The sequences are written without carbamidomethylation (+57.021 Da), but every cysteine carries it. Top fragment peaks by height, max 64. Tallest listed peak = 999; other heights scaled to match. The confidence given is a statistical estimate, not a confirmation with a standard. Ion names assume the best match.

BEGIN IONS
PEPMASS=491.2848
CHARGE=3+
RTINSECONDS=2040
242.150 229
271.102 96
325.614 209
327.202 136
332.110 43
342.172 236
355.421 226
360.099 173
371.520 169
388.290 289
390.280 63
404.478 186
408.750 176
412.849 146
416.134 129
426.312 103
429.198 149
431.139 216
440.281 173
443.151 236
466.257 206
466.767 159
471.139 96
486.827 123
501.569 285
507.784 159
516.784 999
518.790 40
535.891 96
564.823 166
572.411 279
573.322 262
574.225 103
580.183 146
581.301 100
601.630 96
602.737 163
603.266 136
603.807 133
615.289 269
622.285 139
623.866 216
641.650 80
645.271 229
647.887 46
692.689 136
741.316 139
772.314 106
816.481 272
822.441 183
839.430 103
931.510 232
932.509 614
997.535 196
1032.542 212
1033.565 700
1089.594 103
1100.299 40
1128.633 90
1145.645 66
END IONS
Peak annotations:
mz,ion
388.290,y3 +IKK
572.411,y5 +AI
816.481,y7 +DE
408.750,y7^2
931.510,y8 +N[Deamidated]
466.257,y8^2
1032.542,y9 +T
516.784,y9^2
1145.645,y10 +L
573.322,y10^2
327.202,b4
440.281,b5 +L
507.784,y9-18^2
1128.633,y10-17
332.110,int TN[Deamidated]D
429.198,int DEAI
431.139,int N[Deamidated]DEA
Assignment: GGLVLTN[Deamidated]DEAIIKK
Match confidence: 80%

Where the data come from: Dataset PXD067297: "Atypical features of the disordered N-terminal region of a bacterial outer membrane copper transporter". The sample was taken from Caulobacter vibrioides NA1000. Sample details: strain: NA1000; medium: PYE. Digestion enzyme: trypsin. What were the spectra measured on? timsTOF Pro.